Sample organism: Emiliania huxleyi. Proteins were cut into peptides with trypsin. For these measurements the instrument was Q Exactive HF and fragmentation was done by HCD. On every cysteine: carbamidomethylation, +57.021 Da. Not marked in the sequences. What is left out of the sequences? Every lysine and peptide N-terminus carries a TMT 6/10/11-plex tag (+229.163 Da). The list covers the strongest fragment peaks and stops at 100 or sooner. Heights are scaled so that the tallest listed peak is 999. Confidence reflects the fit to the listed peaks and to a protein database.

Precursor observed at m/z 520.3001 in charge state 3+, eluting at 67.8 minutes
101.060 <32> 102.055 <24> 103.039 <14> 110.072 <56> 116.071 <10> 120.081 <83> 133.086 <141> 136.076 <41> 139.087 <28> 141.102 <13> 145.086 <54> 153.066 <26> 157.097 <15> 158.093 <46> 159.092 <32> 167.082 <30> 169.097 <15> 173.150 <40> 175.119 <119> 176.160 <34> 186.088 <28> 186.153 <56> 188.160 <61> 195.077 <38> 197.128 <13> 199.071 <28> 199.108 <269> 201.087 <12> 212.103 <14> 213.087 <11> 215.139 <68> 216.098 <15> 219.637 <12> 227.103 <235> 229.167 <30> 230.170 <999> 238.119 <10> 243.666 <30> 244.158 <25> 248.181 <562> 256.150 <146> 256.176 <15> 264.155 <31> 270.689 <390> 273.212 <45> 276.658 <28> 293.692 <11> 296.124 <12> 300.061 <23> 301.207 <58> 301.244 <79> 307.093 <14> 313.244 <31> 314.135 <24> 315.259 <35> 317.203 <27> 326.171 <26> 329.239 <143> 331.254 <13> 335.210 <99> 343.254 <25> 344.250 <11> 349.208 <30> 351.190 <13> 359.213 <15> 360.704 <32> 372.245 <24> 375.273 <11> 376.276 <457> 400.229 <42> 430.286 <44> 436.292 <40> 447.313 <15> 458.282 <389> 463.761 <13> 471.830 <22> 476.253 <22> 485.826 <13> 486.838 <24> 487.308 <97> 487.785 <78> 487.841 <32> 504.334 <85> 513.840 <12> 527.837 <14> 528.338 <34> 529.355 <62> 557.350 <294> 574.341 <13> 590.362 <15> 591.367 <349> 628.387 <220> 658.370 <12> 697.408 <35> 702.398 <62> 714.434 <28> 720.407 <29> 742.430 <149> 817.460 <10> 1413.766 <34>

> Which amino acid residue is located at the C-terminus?
Residue: lysine (K).

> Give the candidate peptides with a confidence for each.
VEVANPESQK
Probability: 99%
Next best: none close

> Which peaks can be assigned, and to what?
102.055 imm(E), 230.170 whole tag, 244.158 y(2)-NH3^2, 296.124 PES-H2O internal, 301.244 a(1), 314.135 PES internal, 329.239 b(1), 376.276 y(1), 400.229 y(5)-H2O^2, 430.286 a(2), 458.282 b(2), 487.308 y(2)-NH3, 504.334 y(2), 529.355 a(3), 557.350 b(3), 574.341 y(3)-NH3, 591.367 y(3), 628.387 b(4), 702.398 y(4)-H2O, 714.434 a(5), 720.407 y(4), 742.430 b(5), 817.460 y(5)

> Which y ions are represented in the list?
y1, y2, y3, y4 and y5.